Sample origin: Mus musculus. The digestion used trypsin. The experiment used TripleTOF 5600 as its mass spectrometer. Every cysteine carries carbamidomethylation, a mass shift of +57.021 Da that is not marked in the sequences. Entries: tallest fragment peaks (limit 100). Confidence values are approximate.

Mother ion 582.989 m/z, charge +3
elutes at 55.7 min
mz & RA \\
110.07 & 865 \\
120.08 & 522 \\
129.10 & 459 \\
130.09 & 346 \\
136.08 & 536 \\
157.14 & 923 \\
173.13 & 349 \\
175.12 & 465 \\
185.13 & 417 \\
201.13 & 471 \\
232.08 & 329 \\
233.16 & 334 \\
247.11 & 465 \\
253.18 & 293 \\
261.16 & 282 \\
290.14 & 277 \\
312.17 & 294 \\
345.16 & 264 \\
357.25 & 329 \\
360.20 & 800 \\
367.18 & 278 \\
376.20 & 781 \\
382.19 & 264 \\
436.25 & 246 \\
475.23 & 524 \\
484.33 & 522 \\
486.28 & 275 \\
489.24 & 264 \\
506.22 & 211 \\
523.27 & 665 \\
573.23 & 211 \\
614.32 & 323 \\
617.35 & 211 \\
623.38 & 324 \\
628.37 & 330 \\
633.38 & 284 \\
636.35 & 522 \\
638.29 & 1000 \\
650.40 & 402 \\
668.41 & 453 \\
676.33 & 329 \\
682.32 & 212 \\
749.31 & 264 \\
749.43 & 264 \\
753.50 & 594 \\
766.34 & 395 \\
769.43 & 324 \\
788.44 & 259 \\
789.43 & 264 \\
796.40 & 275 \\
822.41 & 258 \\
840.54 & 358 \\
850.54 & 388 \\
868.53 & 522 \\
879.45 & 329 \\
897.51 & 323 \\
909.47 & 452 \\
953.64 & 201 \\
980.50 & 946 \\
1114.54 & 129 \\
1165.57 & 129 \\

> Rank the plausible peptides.
1. RLTLPSLSLQYDGAGR: 99%

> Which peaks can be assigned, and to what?
immonium Y 136.08, y1 175.12, y4 360.20, y5 475.23, b4 484.33, y6 638.29, b6-H2O 650.40, b6 668.41, y7-NH3 749.31, y7 766.34, b8 868.53, y8 879.45